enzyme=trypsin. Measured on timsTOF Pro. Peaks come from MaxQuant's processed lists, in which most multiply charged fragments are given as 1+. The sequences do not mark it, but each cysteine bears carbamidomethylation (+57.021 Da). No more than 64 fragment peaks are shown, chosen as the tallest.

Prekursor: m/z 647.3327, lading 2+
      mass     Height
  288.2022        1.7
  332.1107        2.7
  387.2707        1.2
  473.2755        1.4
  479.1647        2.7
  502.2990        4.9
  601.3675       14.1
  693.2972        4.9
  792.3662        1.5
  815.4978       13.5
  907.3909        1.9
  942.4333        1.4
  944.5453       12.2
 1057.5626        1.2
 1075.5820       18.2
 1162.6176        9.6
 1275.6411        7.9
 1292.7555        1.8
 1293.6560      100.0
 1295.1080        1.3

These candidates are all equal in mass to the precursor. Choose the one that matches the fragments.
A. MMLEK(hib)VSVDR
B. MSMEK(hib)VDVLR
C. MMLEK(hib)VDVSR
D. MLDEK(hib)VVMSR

B - MSMEK(hib)VDVLR. b and y ions that find a matching peak: 1 for A, 12 for B, 1 for C and 1 for D.

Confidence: 0.90
Ion assignments:
y2 288.2022
b3-H2O 332.1107
y3 387.2707
b4 479.1647
y4 502.2990
y5 601.3675
b5 693.2972
b6 792.3662
y6 815.4978
b7 907.3909
y7 944.5453
y8-H2O 1057.5626
y8 1075.5820
y9 1162.6176
parent 1293.6560